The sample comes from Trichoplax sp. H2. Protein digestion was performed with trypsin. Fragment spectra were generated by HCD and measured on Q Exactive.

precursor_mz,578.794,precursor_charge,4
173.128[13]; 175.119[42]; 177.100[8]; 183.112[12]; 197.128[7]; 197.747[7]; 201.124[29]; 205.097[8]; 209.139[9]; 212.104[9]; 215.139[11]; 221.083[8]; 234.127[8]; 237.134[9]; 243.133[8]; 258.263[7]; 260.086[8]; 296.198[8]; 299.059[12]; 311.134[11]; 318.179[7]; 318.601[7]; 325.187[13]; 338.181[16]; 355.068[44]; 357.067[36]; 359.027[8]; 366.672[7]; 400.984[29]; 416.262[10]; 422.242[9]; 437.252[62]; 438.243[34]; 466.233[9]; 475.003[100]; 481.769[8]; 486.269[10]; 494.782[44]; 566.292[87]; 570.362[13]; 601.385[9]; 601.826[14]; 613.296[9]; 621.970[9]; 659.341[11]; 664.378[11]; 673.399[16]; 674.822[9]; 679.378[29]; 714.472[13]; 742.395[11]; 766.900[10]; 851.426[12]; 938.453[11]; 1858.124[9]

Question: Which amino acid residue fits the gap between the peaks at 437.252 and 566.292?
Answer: Observed 129.040, residue mass 129.043, matched to glutamate (E).

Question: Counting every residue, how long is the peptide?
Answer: A total of 21 residues.

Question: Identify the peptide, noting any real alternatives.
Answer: HVKVEAPNLVDDGSGDIEVYR, probability 99%

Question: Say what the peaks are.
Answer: 175.12 y1, 338.18 y2, 437.25 y3, 566.29 y4, 679.38 y5, 851.43 y7, 938.45 y8, 237.13 b2, 664.38 b6, 438.24 b8^2, 494.78 b9^2, 601.83 b11^2, 659.34 b12^2, 486.27 b9-NH3^2, 209.14 a2, 212.10 internal-PN, 215.14 internal-IE-CO, 243.13 internal-IE, 260.09 internal-DGS, 325.19 internal-PNL

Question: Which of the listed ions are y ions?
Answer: y1, y2, y3, y4, y5, y7 and y8.